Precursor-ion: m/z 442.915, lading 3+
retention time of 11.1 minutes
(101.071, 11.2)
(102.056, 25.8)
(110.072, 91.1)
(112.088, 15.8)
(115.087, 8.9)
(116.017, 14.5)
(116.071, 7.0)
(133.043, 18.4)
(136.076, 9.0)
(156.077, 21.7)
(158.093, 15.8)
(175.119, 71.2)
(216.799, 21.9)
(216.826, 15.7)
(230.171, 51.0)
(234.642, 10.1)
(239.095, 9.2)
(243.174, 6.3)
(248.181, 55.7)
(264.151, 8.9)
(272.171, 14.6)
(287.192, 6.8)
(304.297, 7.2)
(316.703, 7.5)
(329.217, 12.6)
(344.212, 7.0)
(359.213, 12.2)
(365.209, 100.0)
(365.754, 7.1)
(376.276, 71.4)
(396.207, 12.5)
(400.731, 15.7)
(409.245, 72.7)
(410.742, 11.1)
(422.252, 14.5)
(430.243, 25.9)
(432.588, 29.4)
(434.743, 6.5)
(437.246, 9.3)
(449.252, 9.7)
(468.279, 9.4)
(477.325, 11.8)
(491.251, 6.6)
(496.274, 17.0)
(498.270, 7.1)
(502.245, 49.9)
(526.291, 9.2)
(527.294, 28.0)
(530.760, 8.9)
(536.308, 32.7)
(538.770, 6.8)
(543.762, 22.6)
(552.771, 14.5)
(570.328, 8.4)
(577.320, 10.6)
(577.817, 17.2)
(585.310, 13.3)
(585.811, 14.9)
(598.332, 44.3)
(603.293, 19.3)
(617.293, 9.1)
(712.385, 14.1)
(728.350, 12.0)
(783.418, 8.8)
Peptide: (+229.16)-VREDAPPGTR (0.99)
Modified residues: a TMT 6/10/11-plex tag on the N-terminus; Monoisotopic mass: 1325.7255 Da; Share of listed intensity explained: 34%; Cleavages seen: 6 of 9
Fragment assignments:
(101.071, 11.2) = unassigned
(102.056, 25.8) = imm. E
(110.072, 91.1) = unassigned
(112.088, 15.8) = imm. R-NH3
(115.087, 8.9) = unassigned
(116.017, 14.5) = unassigned
(116.071, 7.0) = unassigned
(133.043, 18.4) = unassigned
(136.076, 9.0) = unassigned
(156.077, 21.7) = unassigned
(158.093, 15.8) = y1-NH3
(175.119, 71.2) = y1
(216.799, 21.9) = unassigned
(216.826, 15.7) = unassigned
(230.171, 51.0) = whole tag
(234.642, 10.1) = unassigned
(239.095, 9.2) = unassigned
(243.174, 6.3) = b2²⁺
(248.181, 55.7) = unassigned
(264.151, 8.9) = y5²⁺
(272.171, 14.6) = unassigned
(287.192, 6.8) = unassigned
(304.297, 7.2) = unassigned
(316.703, 7.5) = unassigned
(329.217, 12.6) = unassigned
(344.212, 7.0) = unassigned
(359.213, 12.2) = unassigned
(365.209, 100.0) = b4²⁺
(365.754, 7.1) = unassigned
(376.276, 71.4) = unassigned
(396.207, 12.5) = unassigned
(400.731, 15.7) = b5²⁺
(409.245, 72.7) = unassigned
(410.742, 11.1) = unassigned
(422.252, 14.5) = unassigned
(430.243, 25.9) = y4
(432.588, 29.4) = unassigned
(434.743, 6.5) = unassigned
(437.246, 9.3) = unassigned
(449.252, 9.7) = b6²⁺
(468.279, 9.4) = unassigned
(477.325, 11.8) = unassigned
(491.251, 6.6) = unassigned
(496.274, 17.0) = unassigned
(498.270, 7.1) = unassigned
(502.245, 49.9) = unassigned
(526.291, 9.2) = b8²⁺
(527.294, 28.0) = y5
(530.760, 8.9) = unassigned
(536.308, 32.7) = unassigned
(538.770, 6.8) = unassigned
(543.762, 22.6) = unassigned
(552.771, 14.5) = unassigned
(570.328, 8.4) = unassigned
(577.320, 10.6) = unassigned
(577.817, 17.2) = unassigned
(585.310, 13.3) = unassigned
(585.811, 14.9) = unassigned
(598.332, 44.3) = y6
(603.293, 19.3) = unassigned
(617.293, 9.1) = unassigned
(712.385, 14.1) = b4-NH3
(728.350, 12.0) = unassigned
(783.418, 8.8) = b5-NH3

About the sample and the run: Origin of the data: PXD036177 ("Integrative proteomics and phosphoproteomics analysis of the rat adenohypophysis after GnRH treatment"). Sample source (organism): Rattus norvegicus. Recorded for this sample: material: adenohypophysis; multiplexed conditions: negative control and GnRH (gonadorelin) treated. Enzyme used for proteolysis: trypsin. Mass spectrometer: Q Exactive HF. Fragmentation method: HCD.